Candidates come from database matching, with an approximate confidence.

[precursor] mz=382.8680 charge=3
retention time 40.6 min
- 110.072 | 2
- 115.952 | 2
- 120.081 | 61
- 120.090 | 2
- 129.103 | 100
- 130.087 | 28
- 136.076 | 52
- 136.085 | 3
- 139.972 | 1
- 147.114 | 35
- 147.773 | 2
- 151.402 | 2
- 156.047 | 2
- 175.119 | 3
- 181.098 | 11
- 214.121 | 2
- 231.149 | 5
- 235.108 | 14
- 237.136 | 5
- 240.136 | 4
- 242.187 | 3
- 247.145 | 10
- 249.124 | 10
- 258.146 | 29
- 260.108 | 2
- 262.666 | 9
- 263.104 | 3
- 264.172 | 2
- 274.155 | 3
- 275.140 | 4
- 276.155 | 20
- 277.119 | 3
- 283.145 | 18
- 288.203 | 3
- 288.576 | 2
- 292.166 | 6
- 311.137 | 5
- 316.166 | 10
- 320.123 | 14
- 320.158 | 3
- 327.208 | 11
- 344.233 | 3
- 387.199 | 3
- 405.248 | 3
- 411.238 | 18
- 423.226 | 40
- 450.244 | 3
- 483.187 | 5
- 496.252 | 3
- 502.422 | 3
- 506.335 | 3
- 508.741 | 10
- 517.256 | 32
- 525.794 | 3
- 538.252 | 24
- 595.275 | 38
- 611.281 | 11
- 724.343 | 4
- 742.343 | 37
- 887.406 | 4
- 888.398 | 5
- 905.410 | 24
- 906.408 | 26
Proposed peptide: LKYFGDFEK, 99%
Formula: C56H79N11O15; Precursor error: +5.6 ppm; Intensity explained: 77%; Cleavages seen: 8 of 8; Protein match: DNA polymerase beta (POLB, P06746); Position in protein: 140-148; Neutral mass: 1145.582 Da; Residues the ladder does not order: none
Fragment matches:
mz,ion
129.103,y1-H2O
120.081,imm. F
136.076,imm. Y
423.226,y3
595.275,y5
742.343,y6
147.114,y1
517.256,y8(2+)
258.146,y2-H2O
130.087,y1-NH3
906.408,y7 13C
538.252,y4
905.410,y7
276.155,y2
320.123,internal FGD
235.108,internal DF-CO
249.124,internal FE-CO
508.741,y8-NH3(2+)
292.166,internal KY
483.187,internal YFGD
887.406,y7-H2O
277.119,internal FE
263.104,internal DF
242.187,b2
405.248,b3
264.172,internal KY-CO

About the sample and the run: Species of origin: Homo sapiens. Fragmented by HCD.